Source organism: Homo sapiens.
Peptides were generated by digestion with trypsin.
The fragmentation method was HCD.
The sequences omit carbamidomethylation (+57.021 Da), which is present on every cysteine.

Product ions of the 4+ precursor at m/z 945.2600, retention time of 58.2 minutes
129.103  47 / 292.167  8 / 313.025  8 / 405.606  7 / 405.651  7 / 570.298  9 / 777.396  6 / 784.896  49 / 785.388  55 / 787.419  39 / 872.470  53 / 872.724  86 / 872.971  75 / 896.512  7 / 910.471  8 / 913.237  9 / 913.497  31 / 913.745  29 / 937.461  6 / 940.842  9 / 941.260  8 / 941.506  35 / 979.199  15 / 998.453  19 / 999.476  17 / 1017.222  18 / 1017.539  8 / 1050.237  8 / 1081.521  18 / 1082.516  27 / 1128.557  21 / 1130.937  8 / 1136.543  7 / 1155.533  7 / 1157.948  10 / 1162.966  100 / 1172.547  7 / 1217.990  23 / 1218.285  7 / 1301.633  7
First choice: KYPELVLDKELDREEEPQLRLTLTALDGGSPPR
Estimated probability: 0.60
Close rivals: none of these - 0.40
Precursor neutral mass: 3777.011 Da
Interpreted peaks:
129.103  47 ? / 292.167  8 b2 / 313.025  8 ? / 405.606  7 ? / 405.651  7 ? / 570.298  9 y6 / 777.396  6 ? / 784.896  49 ? / 785.388  55 ? / 787.419  39 ? / 872.470  53 y31(4+) / 872.724  86 y31(4+) iso1 / 872.971  75 y31(4+) iso2 / 896.512  7 y17(2+) / 910.471  8 ? / 913.237  9 y32(4+) / 913.497  31 ? / 913.745  29 ? / 937.461  6 ? / 940.842  9 y25(3+) / 941.260  8 ? / 941.506  35 b8-NH3 / 979.199  15 y26(3+) / 998.453  19 ? / 999.476  17 ? / 1017.222  18 ? / 1017.539  8 ? / 1050.237  8 ? / 1081.521  18 ? / 1082.516  27 ? / 1128.557  21 ? / 1130.937  8 ? / 1136.543  7 ? / 1155.533  7 ? / 1157.948  10 ? / 1162.966  100 y31(3+) / 1172.547  7 ? / 1217.990  23 ? / 1218.285  7 ? / 1301.633  7 ?